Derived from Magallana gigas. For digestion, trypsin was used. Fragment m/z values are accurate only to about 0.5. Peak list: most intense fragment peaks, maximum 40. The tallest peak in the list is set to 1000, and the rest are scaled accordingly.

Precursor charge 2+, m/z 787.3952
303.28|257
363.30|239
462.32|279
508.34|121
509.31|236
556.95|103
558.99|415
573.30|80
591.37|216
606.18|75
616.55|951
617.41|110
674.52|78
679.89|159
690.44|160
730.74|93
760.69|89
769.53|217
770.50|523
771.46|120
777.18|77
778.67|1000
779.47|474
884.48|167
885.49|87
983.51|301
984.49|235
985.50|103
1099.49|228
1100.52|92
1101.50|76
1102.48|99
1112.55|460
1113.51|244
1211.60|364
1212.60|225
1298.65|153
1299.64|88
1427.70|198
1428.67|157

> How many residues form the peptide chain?
It has 14 residues.

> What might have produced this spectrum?
  INDDRGNVVEVSEK (0.99)

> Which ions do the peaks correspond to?
363.30 y3
462.32 y4
556.95 b10^2
558.99 y10^2
573.30 y5-H2O
591.37 y5
606.18 b11^2
616.55 y11^2
690.44 y6
778.67 parent-H2O^2
884.48 b8
983.51 b9
984.49 b9 13C
1112.55 b10
1113.51 b10 13C
1211.60 b11
1212.60 b11 13C
1298.65 b12
1299.64 b12 13C
1427.70 b13
1428.67 b13 13C

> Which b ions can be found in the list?
b8, b9, b10, b11, b12 and b13.

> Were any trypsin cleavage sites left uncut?
1: after R5.

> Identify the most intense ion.
mz=778.67; ion=parent-H2O^2; description=the whole peptide after loss of water